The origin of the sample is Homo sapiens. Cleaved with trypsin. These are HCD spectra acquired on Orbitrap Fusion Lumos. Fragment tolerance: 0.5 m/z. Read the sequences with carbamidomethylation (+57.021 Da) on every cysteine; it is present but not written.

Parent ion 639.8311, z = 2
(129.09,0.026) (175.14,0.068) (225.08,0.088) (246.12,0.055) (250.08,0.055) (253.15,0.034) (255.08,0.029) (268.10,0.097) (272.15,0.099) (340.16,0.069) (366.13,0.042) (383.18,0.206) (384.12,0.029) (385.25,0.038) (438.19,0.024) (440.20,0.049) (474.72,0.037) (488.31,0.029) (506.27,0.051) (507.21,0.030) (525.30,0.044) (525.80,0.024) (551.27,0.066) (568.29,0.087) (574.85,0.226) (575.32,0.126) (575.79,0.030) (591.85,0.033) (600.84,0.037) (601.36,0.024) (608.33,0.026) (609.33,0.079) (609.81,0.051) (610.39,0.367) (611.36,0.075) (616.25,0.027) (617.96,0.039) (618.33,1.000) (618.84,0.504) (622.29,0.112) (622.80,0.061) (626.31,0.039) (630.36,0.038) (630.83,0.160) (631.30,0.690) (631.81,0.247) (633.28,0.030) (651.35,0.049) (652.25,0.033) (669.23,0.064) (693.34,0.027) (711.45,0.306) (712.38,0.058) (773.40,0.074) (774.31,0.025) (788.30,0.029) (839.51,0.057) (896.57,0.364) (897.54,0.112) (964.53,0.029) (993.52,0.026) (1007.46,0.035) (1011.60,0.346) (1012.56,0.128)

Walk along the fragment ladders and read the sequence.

The neutral mass of the precursor (m/z 639.8311, 2+) is 1277.648 Da.

From a start of water plus a proton (19.018), the y ions read from the C-terminal end:
y1 175.14: +156.12 = R
y2 272.15: +97.01 = P
y3 385.25: +113.10 = L/I
y5 610.39: +225.14 = perhaps K/Q + P (order unknown)
y6 711.45: +101.06 = T
y7 839.51: +128.06 = K/Q
y8 896.57: +57.06 = G
y9 1011.60: +115.03 = D
From the last y ion to the intact peptide (MH+): 267.05 = a gap of unknown composition

b ions: N-terminus first, starting mass one proton (1.007):
b? 268.10: +267.09 = a gap of unknown composition
b? 383.18: +115.08 = D
b? 440.20: +57.02 = G
b? 568.29: +128.09 = K/Q
b? 669.23: +100.94 = T
b? 1007.46: +338.23 = a gap of unknown composition
Remainder from the last b ion to MH+ minus water: 253.18 = perhaps P + R (order unknown)

Sequence with mass gaps: [267.09]DG(K/Q)T[225.14]LPR. I and L are not distinguished.

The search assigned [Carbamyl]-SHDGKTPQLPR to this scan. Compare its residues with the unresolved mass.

267.09: [Carbamyl]-SH, 267.097 by calculation
225.14: PQ, 225.111 by calculation
Calculated mass 1277.648 Da; observed 1277.648 Da.

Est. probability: 0.90
Fragment ions: 175.14 = y1, 250.08 = b2-H2O, 255.08 = y2-NH3, 268.10 = b2, 272.15 = y2, 383.18 = b3, 384.12 = b3 isotope, 385.25 = y3, 440.20 = b4, 506.27 = y9++, 551.27 = b5-NH3, 568.29 = b5, 574.85 = y10++, 610.39 = y5, 611.36 = y5 isotope, 631.30 = p-H2O++, 631.81 = p-NH3++, 651.35 = b6-H2O, 669.23 = b6, 693.34 = y6-H2O, 711.45 = y6, 712.38 = y6 isotope, 839.51 = y7, 896.57 = y8, 897.54 = y8 isotope, 993.52 = y9-H2O, 1007.46 = b9, 1011.60 = y9, 1012.56 = y9 isotope